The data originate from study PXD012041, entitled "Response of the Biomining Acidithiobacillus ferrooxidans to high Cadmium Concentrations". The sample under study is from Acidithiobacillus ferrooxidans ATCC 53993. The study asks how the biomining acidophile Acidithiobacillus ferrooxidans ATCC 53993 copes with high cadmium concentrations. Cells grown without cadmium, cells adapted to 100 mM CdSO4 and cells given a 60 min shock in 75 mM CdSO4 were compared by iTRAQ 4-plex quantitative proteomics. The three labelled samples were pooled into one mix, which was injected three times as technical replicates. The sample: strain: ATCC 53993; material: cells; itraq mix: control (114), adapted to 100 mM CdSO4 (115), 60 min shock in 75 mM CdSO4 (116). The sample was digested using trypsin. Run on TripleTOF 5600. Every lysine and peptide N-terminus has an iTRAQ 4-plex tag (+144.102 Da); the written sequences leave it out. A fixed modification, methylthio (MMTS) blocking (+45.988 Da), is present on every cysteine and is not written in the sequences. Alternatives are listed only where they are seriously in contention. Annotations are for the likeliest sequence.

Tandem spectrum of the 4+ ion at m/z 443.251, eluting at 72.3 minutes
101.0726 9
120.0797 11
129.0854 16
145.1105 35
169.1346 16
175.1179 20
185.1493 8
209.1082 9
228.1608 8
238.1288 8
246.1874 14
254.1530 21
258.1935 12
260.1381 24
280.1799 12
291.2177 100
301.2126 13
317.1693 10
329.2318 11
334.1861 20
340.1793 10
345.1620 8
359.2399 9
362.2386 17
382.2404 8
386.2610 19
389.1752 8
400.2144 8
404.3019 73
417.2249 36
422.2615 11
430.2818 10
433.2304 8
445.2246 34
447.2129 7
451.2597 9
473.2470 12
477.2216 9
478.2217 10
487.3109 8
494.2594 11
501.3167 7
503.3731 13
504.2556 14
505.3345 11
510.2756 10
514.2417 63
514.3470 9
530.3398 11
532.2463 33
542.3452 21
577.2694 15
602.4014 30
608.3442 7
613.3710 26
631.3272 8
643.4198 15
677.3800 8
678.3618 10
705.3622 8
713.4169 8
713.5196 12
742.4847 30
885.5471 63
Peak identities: 291.2177 -> y(1) +K, 404.3019 -> y(2) +L, 602.4014 -> y(4) +PT, 260.1381 -> b(1) +D, 445.2246 -> b(3) +GQ, 532.2463 -> b(4) +S, 631.3272 -> b(5) +V, 514.2417 -> b(4)-H2O, 417.2249 -> a(3), 504.2556 -> a(4), 254.1530 -> int(PVG), 101.0726 -> imm(Q), 145.1105 -> whole tag
Putative IDs:
  DGQSVPVGVGQPTLK	0.99
Formula: C72[13C]6H132N20[15N]2O24 | Theoretical neutral mass: 1768.9927 Da | Intensity explained: 42% | Backbone bonds with an ion: 7 of 14 | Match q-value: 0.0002 | Measured neutral mass: 1768.975 Da